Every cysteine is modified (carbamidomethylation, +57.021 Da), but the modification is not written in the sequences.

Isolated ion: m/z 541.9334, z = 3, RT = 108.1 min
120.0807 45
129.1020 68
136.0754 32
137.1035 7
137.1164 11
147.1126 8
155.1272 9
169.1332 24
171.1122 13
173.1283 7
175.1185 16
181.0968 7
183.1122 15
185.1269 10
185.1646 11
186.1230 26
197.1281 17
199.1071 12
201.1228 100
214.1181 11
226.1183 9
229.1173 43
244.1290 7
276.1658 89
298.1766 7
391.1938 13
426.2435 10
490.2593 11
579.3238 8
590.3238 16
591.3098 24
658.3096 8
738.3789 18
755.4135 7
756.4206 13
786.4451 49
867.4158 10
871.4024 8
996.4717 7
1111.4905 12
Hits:
1) VEVGKDQ[Deamidated]EFTVDTR [confident, 99%]
Mods: deamidation on Q7
Formula: C69H110N18O27
Calculated mass: 1622.7788 Da
Matched intensity: 51%
Protein: Filamin-B (FLNB, O75369)
Residues: 956-969
Protein's organism: Homo sapiens
Order taken from the database: V1-E2, V3-K5
Fragment assignments: y1 (175.1185), y2 (276.1658), y3 (391.1938), y4 (490.2593), y5 (591.3098), y6 (738.3789), y7 (867.4158), y8 (996.4717), y9 (1111.4905), b2 (229.1173), a2 (201.1228), internal-GK (186.1230), internal-KD (244.1290), imm. F (120.0807)

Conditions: Sample organism: Homo sapiens. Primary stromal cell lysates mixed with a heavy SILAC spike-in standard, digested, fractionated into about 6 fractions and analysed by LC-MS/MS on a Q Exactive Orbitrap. Experimental condition: material: eutopic endometrial stromal cells; clinical group: control (no endometriosis); method: SILAC spike-in standard, Q Exactive LC-MS/MS. The digest was prepared with trypsin. MS/MS fragmentation: HCD.